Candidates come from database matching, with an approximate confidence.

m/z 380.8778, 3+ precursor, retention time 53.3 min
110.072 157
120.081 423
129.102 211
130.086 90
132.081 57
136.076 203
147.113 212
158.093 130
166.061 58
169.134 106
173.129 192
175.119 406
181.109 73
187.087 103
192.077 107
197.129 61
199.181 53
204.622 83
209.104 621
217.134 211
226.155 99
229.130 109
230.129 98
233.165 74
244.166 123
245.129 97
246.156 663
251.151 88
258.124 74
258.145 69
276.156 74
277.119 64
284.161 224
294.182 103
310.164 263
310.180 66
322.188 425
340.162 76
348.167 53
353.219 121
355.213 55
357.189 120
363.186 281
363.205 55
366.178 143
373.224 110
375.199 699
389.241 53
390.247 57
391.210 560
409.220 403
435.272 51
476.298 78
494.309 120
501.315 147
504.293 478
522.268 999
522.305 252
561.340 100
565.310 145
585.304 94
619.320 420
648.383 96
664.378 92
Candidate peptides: {"AHLSLPFEAR": 0.99}
Modifications: none | Molecular formula: C52H81N15O14 | Error: +2.5 ppm | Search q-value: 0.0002 | Protein's organism: Cricetulus griseus
Fragment matches:
110.072 157 immonium H
120.081 423 immonium F
129.102 211 none
130.086 90 none
132.081 57 none
136.076 203 none
147.113 212 none
158.093 130 y1-NH3
166.061 58 none
169.134 106 none
173.129 192 none
175.119 406 y1
181.109 73 a2
187.087 103 none
192.077 107 none
197.129 61 none
199.181 53 none
204.622 83 none
209.104 621 b2
217.134 211 internal PF-CO
226.155 99 none
229.130 109 y2-NH3
230.129 98 none
233.165 74 none
244.166 123 none
245.129 97 internal PF
246.156 663 y2
251.151 88 internal HL
258.124 74 none
258.145 69 none
276.156 74 none
277.119 64 internal FE
284.161 224 none
294.182 103 none
310.164 263 y5²⁺
310.180 66 b6²⁺
322.188 425 b3
340.162 76 none
348.167 53 none
353.219 121 none
355.213 55 none
357.189 120 y3-H2O
363.186 281 none
363.205 55 none
366.178 143 none
373.224 110 none
375.199 699 y3
389.241 53 none
390.247 57 none
391.210 560 b4-H2O
409.220 403 b4
435.272 51 none
476.298 78 none
494.309 120 a5
501.315 147 none
504.293 478 b5-H2O
522.268 999 y4
522.305 252 b5
561.340 100 none
565.310 145 none
585.304 94 none
619.320 420 y5
648.383 96 none
664.378 92 none

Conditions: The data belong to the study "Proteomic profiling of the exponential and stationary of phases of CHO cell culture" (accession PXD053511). The sample material stems from Cricetulus griseus. A non-antibody-producing CHO-K1GS cell line was grown in shake flasks to compare the proteome of exponential and stationary growth phases. Cells were harvested at 96 h (exponential, n = 4 flasks) and at 168 h (stationary, n = 4 flasks) after seeding. Experimental condition: strain: CHO-K1GS (non-antibody producing); material: cell pellet; medium: CD FortiCHO with 4 mM L-glutamine; treatment: cycloheximide before harvest; dose: 100 µg/ml for 5 min; time: 96 h (exponential phase). Digestion enzyme: trypsin. Recorded with HCD fragmentation (instrument: Orbitrap Eclipse).